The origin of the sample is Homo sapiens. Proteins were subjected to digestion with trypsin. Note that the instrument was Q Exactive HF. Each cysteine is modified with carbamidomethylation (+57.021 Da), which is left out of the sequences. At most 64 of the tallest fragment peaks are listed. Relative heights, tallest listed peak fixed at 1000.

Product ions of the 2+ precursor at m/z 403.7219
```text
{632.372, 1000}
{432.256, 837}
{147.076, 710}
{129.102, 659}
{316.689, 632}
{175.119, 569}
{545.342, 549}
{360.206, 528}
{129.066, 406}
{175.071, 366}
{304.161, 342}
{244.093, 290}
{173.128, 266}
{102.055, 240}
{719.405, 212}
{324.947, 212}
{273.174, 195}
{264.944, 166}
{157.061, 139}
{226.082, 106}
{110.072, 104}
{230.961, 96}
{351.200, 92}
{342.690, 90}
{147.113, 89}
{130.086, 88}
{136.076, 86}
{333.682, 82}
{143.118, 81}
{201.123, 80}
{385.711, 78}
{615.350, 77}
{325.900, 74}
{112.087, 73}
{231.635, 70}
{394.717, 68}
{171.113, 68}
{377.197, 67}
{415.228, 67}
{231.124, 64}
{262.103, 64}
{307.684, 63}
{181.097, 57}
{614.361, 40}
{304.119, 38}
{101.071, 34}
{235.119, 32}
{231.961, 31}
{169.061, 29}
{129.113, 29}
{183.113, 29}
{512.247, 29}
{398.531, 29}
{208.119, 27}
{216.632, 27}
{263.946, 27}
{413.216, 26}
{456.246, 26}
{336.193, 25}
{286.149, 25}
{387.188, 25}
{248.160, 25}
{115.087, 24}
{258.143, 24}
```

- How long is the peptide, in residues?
  7 amino acid residues.

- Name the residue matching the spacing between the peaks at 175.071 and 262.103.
  The separation is 87.032, consistent with serine (S) at residue mass 87.032.

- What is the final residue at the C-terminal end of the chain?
  That is arginine (R).

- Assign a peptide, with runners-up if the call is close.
  SSSLKER (very strong, 99%)

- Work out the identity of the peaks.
  632.37 y5
432.26 y3
147.08 a2
316.69 y5(2+)
175.12 y1
545.34 y4
360.21 y6(2+)
175.07 b2
304.16 y2
244.09 b3-H2O
173.13 int(SL-CO)
102.06 immonium E
719.41 y6
273.17 y4(2+)
157.06 b2-H2O
351.20 y6-H2O(2+)
201.12 int(SL)
615.35 y5-NH3
112.09 immonium R-NH3
394.72 p-H2O(2+)
415.23 y3-NH3
262.10 b3
307.68 y5-H2O(2+)
614.36 y5-H2O
129.11 immonium R
183.11 int(SL-H2O)
286.15 y2-H2O
258.14 int(KE)